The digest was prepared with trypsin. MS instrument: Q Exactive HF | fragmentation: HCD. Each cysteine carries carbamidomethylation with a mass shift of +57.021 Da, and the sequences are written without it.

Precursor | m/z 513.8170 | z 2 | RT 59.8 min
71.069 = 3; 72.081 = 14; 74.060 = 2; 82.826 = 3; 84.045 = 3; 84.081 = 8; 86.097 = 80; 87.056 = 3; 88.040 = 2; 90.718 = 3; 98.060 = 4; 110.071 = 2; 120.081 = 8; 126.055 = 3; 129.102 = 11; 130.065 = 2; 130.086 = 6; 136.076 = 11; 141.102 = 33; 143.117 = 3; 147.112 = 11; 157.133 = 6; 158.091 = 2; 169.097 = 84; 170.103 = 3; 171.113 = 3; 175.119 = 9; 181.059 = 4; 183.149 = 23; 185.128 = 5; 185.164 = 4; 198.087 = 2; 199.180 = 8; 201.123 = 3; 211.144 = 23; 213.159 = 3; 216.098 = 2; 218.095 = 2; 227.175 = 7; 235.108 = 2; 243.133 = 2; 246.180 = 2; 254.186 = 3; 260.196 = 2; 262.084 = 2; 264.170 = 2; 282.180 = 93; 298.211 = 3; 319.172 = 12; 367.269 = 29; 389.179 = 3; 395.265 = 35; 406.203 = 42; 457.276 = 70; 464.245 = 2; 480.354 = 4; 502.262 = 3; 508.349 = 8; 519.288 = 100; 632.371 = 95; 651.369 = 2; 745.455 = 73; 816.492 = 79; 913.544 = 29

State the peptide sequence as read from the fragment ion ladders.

A neutral mass of 1025.619 Da follows from the precursor at m/z 513.8170 with charge 2+.

y series from the C-terminal end, starting value H2O + H+ (19.018):
y1 175.119: +156.101 = R
y3 319.172: +144.053 = a gap that fits G + S (order open)
y4 406.203: +87.031 = S
y5 519.288: +113.085 = L/I
y6 632.371: +113.083 = L/I
y7 745.455: +113.084 = L/I
y8 816.492: +71.037 = A
y9 913.544: +97.052 = P
Last y -> MH+ (whole peptide): 113.08 = L/I

Stepping through the b ions from the N-terminus, beginning from a proton (1.007):
b2 211.144: +210.137 = a gap that fits L/I + P (order open)
b3 282.180: +71.036 = A
b4 395.265: +113.085 = L/I
b5 508.349: +113.084 = L/I

These steps get as far as LPALLLS(144.053 Da)R, leaving the gaps open. L is written for L/I.

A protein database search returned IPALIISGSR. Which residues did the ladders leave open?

- GS: calculated 144.053, observed 144.053
The whole peptide comes to 1025.623 Da, against 1025.619 measured.

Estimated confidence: 99%
Annotated peaks:
mz,ion
175.119,y1
319.172,y3
406.203,y4
519.288,y5
632.371,y6
745.455,y7
816.492,y8
913.544,y9
457.276,y9^2
211.144,b2
282.180,b3
395.265,b4
508.349,b5
158.091,y1-NH3
389.179,y4-NH3
502.262,y5-NH3
264.170,b3-H2O
183.149,a2
254.186,a3
367.269,a4
480.354,a5
141.102,int(PA-CO)
157.133,int(AL-CO)
169.097,int(PA)
185.128,int(AL)
199.180,int(LI-CO)
201.123,int(IS)
227.175,int(LI)
298.211,int(ALI)
86.097,immonium L/I